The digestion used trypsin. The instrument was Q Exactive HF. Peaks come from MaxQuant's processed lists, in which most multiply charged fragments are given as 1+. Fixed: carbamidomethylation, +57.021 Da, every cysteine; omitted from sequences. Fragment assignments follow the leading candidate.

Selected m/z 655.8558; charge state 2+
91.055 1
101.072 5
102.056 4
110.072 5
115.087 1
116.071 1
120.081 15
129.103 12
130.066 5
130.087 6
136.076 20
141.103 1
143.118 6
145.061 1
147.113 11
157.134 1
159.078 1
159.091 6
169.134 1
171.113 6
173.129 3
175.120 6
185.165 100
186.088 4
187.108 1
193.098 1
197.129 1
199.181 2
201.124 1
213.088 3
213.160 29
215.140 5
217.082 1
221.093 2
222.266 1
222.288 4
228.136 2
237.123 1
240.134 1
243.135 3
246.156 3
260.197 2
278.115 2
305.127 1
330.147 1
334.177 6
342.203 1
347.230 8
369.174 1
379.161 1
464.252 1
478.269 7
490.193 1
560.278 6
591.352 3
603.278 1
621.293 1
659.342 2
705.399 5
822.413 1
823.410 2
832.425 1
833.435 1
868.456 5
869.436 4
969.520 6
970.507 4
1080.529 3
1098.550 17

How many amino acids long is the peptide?
It contains 11 residues.

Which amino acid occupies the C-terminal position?
It is lysine (K).

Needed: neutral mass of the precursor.
Neutral mass = 2 × (m/z − 1.00728) = 1309.697 Da.

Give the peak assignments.
185.165 a2+; 213.160 b2+; 136.076 imm. Y; 1098.550 y9+; 129.103 y1-H2O+; 147.113 y1+; 347.230 y3+; 478.269 y4+; 969.520 y8+; 130.087 y1-NH3+; 215.140 int IE-CO; 868.456 y7+; 705.399 y6+; 102.056 imm. E; 591.352 y5+; 243.135 int IE; 1080.529 y9-H2O+; 173.129 int SL-CO; 278.115 int YN; 260.197 y2+; 228.136 int NL; 833.435 b7+; 201.124 int SL; 379.161 int TYN; 342.203 b3+

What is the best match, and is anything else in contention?
#1 VIETYNLMSLK (near certain)

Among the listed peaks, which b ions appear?
b2, b3 and b7.